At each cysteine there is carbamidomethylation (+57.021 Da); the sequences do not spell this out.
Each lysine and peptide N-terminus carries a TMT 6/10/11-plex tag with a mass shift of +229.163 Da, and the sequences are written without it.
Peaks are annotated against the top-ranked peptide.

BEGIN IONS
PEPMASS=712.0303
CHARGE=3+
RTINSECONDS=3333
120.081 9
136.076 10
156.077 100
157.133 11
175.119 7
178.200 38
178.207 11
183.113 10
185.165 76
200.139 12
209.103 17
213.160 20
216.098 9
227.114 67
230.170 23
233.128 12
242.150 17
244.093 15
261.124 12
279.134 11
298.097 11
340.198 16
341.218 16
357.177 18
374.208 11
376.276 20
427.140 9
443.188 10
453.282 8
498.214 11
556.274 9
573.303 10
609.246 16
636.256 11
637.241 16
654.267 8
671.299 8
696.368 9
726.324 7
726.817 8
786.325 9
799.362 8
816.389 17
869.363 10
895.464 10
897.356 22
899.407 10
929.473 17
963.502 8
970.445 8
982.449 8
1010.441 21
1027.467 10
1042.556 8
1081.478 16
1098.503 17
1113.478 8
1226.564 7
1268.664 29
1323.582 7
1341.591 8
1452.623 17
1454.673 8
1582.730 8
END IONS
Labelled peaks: no assignments
Match: no peptide assigned
Precursor neutral mass: 2133.069 Da

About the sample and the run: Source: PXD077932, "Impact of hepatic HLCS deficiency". The sample was taken from Mus musculus. The sample: run type: fraction series; material: liver; genotype: Hlcs floxed; time: 24 h fasted; tmt mix: eGFP-injected control and iCre-injected Hlcs liver knockout; fraction: 19. Protein digestion was performed with trypsin. Fragmentation was carried out by HCD, with Orbitrap Fusion Lumos as the instrument.